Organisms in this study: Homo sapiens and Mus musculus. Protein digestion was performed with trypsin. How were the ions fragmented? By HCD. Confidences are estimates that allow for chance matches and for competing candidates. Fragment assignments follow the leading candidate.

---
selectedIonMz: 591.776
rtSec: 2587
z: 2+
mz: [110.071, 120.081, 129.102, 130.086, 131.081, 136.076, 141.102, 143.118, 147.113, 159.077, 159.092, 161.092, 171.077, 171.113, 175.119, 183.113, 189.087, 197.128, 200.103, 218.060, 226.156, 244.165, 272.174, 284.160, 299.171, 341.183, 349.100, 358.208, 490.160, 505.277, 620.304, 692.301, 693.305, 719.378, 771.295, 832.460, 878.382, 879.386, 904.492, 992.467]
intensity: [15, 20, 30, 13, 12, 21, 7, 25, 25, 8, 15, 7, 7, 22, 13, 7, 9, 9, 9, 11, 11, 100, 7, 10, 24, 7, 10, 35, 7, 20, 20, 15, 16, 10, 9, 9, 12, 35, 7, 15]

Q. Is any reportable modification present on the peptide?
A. Yes. To be listed: trioxidation on C5.

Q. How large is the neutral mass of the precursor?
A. 1181.537 Da, found by subtracting 1.00728 from the m/z and multiplying the difference by 2.

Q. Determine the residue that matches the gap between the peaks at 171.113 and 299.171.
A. Subtraction gives 128.058, which matches the residue mass of glutamine (Q) (128.059).

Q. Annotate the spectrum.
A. 244.17 y2+, 358.21 y3+, 129.10 y1-H2O+, 147.11 y1+, 143.12 a2+, 299.17 b3+, 171.11 b2+, 620.30 y5+, 505.28 y4+, 120.08 imm F, 130.09 y1-NH3+, 226.16 y2-H2O+, 200.10 internal AQ, 771.30 y6+, 341.18 y3-NH3+

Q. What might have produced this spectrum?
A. VAQLC[Trioxidation]DFNPK
Estimated probability: 90%
Other candidates: none found

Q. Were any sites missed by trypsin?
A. No.

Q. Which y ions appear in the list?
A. y1, y2, y3, y4, y5 and y6.

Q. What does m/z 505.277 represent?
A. The ion y4+ gives the peak at m/z 505.277; it corresponds to the last 4 residues (FNPK), charge 1+.